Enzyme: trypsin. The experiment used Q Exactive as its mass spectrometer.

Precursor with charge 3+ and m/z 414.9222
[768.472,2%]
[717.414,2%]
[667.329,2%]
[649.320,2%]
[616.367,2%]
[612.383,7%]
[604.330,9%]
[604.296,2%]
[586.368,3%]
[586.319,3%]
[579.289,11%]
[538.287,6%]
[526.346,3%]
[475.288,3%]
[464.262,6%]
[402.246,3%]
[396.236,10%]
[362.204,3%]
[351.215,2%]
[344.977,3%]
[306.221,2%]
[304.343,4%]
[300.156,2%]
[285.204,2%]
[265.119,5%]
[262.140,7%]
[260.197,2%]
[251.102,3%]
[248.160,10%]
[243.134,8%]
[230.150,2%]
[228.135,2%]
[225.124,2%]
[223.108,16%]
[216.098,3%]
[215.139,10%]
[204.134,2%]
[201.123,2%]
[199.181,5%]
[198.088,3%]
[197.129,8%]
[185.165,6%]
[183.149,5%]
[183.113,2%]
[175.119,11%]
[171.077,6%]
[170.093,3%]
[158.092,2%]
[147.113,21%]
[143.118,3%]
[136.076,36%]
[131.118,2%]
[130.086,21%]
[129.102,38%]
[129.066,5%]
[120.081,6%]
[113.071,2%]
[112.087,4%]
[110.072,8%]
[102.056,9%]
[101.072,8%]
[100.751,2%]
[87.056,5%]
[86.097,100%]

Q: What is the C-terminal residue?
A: Lysine, symbol K.

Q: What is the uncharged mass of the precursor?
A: 1241.745 Da, from (m/z − 1.00728) × 3.

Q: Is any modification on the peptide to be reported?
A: No, none to report.

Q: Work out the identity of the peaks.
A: 147.113 y1; 248.160 y2; 362.204 y3; 475.288 y4; 604.330 y5; 717.414 y6; 285.204 b2; 526.346 b4; 768.472 b6; 129.102 y1-H2O; 130.086 y1-NH3; 230.150 y2-H2O; 586.319 y5-H2O; 86.097 imm L/I; 87.056 imm N; 101.072 imm Q; 102.056 imm E; 112.087 imm R-NH3

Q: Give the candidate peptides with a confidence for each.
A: RKLQLELNTK (0.99)

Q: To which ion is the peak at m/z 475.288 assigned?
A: m/z 475.288 is identified as y4, representing the last 4 residues (LNTK), charge 1+.